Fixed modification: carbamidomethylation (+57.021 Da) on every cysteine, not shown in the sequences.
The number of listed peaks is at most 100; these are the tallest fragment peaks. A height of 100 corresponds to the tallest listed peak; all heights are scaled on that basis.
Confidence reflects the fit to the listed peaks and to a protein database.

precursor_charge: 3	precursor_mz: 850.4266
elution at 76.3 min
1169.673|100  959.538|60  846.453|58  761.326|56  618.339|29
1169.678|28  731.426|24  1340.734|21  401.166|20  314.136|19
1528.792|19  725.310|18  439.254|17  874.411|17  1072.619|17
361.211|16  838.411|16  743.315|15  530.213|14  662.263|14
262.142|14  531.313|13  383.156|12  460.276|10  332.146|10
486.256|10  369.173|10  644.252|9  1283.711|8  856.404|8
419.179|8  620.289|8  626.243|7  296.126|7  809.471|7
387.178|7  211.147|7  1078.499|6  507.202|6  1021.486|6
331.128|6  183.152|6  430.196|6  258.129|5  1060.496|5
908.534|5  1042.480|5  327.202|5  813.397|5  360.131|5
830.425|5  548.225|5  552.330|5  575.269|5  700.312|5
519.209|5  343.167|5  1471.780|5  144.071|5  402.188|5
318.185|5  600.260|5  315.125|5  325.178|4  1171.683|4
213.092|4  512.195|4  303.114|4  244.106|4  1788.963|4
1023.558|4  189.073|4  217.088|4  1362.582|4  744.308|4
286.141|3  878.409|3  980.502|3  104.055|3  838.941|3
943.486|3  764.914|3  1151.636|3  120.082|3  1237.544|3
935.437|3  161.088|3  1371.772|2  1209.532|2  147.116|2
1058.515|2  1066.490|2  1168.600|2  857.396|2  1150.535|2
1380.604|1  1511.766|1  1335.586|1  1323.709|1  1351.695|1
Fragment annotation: [(147.116, "y1 +K"), (262.142, "y2 +D"), (361.211, "y3 +V"), (460.276, "y4 +V"), (531.313, "y5 +A"), (618.339, "y6 +S"), (731.426, "y7 +I"), (846.453, "y8 +D"), (959.538, "y9 +L"), (1072.619, "y10 +L"), (1169.678, "y11 +P"), (1283.711, "y12 +N"), (1340.734, "y13 +G"), (1471.780, "y14 +M"), (1528.792, "y15 +G"), (764.914, "y15 2+"), (1788.963, "y17 +LF"), (332.146, "b3 +(+42.01)-TST"), (419.179, "b4 +S"), (548.225, "b5 +E"), (662.263, "b6 +N"), (761.326, "b7 +V"), (874.411, "b8 +L"), (1021.486, "b9 +F"), (1078.499, "b10 +G"), (1209.532, "b11 +M"), (1380.604, "b13 +GN"), (1151.636, "y11-H2O"), (1323.709, "y13-NH3"), (1511.766, "y15-NH3"), (213.092, "b2-H2O"), (314.136, "b3-H2O"), (401.166, "b4-H2O"), (530.213, "b5-H2O"), (644.252, "b6-H2O"), (743.315, "b7-H2O"), (744.308, "b7-NH3"), (856.404, "b8-H2O"), (857.396, "b8-NH3"), (1060.496, "b10-H2O"), (1362.582, "b13-H2O"), (183.152, "internal-PL-CO"), (211.147, "internal-PL"), (303.114, "internal-MGN"), (318.185, "internal-LFG"), (327.202, "internal-NVL"), (331.128, "internal-SEN"), (360.131, "internal-GMGN"), (430.196, "internal-SENV"), (439.254, "internal-PLLD"), (552.330, "internal-PLLDI"), (104.055, "imm M"), (120.082, "imm F")]
Call: (+42.01)-TSTSENVLFGMGNPLLDISAVVDK
Chance of being right: 0.99
Molecular formula: C111H181N27O39S | Monoisotopic mass: 2548.2731 Da | Error: -5.9 ppm | Cleavages seen: 21 of 23 | Precursor neutral mass: 2548.258 Da | Residues the ladder does not order: T1-T3

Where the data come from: Proteolysis: trypsin.